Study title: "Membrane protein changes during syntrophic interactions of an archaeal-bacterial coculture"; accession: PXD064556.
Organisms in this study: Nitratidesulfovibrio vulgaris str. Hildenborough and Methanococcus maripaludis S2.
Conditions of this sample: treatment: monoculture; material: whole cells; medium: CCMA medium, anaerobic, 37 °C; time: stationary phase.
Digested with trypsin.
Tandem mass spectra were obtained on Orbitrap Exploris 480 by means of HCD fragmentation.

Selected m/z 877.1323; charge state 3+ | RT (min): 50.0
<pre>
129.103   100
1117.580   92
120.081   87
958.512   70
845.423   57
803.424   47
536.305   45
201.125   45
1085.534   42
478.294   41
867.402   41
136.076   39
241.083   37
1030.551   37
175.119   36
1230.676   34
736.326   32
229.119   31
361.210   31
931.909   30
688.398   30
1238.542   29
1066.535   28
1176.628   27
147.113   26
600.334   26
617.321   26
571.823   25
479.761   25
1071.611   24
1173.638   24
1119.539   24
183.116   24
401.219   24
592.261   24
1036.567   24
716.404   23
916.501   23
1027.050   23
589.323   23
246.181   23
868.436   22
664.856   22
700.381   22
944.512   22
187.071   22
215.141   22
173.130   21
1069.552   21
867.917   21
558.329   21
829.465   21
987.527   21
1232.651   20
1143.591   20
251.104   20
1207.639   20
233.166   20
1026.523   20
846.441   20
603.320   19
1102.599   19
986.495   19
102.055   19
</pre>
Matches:
1. MKLM(ox)EPVILAGEALSNIDVDIDVK | 75%
2. M(ox)KLMEPVILAGEALSNIDVDIDVK | 20%
Protein match: Small ribosomal subunit protein uS9 (rps9, Q6LXM5); Species: Methanococcus maripaludis; Measured neutral mass: 2628.375 Da
Marked peaks, taking the likeliest candidate:
147.113 → y1
246.181 → y2
361.210 → y3
589.323 → y5
688.398 → y6
803.424 → y7
916.501 → y8
1030.551 → y9
1117.580 → y10
1230.676 → y11
845.423 → b7
958.512 → b8
479.761 → b8(2+)
1071.611 → b9
536.305 → b9(2+)
571.823 → b10(2+)
600.334 → b11(2+)
664.856 → b12(2+)
700.381 → b13(2+)
129.103 → y1-H2O
1176.628 → y22-H2O(2+)
1069.552 → b20-H2O(2+)
102.055 → imm. E